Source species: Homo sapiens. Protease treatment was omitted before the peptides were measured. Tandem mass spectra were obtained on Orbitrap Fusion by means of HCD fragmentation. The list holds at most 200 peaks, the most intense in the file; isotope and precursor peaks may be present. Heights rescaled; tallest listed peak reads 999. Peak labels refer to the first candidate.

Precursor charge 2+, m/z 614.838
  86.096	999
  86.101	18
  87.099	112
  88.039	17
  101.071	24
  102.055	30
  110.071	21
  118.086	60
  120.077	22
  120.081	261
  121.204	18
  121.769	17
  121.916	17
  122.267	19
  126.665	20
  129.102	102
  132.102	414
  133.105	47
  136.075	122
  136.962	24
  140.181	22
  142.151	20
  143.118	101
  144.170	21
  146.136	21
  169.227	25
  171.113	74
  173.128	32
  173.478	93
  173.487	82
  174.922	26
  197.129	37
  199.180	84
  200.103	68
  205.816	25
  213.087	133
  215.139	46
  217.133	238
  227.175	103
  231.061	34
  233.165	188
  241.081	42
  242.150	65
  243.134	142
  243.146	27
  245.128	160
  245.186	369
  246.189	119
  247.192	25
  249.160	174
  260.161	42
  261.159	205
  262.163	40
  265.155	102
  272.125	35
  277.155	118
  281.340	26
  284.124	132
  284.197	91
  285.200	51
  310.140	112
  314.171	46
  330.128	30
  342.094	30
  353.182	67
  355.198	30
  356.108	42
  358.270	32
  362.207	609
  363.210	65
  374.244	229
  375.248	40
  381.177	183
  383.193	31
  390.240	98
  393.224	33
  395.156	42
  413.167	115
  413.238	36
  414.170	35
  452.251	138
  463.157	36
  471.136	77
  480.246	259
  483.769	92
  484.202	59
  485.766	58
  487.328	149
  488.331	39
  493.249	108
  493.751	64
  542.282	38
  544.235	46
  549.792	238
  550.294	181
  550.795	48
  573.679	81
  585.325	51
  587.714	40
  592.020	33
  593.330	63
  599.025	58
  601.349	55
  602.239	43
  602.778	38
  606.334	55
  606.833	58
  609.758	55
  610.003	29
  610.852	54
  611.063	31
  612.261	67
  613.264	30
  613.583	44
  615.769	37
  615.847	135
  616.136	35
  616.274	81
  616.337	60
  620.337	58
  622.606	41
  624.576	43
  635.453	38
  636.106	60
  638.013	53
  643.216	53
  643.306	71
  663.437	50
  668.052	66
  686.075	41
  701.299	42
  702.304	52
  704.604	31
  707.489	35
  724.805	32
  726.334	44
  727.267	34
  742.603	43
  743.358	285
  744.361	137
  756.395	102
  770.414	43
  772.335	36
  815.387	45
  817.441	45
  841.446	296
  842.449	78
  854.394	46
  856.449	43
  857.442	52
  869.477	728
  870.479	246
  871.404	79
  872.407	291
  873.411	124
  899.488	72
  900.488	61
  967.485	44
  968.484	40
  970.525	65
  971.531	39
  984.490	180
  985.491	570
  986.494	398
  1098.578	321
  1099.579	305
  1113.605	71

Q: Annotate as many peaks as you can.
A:
m/z 86.096: immonium L/I
m/z 87.099: immonium L/I iso1
m/z 88.039: immonium D
m/z 102.055: immonium E
m/z 132.102: y1
m/z 133.105: y1 iso1
m/z 143.118: a2
m/z 171.113: b2
m/z 227.175: y2-H2O
m/z 245.186: y2
m/z 246.189: y2 iso1
m/z 247.192: y2 iso2
m/z 284.197: b3
m/z 358.270: y3
m/z 413.238: b4
m/z 542.282: b5
m/z 772.335: b7
m/z 871.404: b8
m/z 984.490: b9

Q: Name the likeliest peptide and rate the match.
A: GLIEEDDVILL
Certainty: high, 99%
Alternative assignments: -
Probably mixed in: FLLLPDAEAQL, 2+, precursor 615.34. Ions: y2 260.161, b2 261.159, b3 374.244, b4 487.328, y7 743.358, b8 899.488, b9 970.525, b10 1098.578